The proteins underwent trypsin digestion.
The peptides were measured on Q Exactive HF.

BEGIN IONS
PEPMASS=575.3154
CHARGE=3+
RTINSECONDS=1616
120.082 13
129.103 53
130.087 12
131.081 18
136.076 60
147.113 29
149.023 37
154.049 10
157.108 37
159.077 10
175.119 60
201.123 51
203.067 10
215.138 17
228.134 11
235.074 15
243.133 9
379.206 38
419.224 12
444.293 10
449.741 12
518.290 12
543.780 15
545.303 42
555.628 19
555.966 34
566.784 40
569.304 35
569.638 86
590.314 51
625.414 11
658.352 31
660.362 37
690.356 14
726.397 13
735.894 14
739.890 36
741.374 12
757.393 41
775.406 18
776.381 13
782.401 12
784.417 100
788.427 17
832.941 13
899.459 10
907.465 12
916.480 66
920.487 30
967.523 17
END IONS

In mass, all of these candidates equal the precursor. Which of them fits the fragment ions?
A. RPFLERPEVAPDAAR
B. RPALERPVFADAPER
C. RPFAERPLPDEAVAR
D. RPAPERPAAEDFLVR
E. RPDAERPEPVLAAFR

RPFAERPLPDEAVAR (C). How many b and y ions match? 5 for A, 4 for B, 11 for C, 5 for D and 4 for E.

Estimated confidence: firm
Peak labels:
120.082,immonium F
157.108,y1-H2O
175.119,y1
379.206,b6^2+
419.224,b7-NH3^2+
545.303,y5
569.304,precursor-H2O^3+
569.638,precursor-NH3^3+
590.314,b10^2+
690.356,b12^2+
735.894,y13^2+
739.890,b13^2+
757.393,y7
775.406,b14^2+
784.417,y14^2+
967.523,y9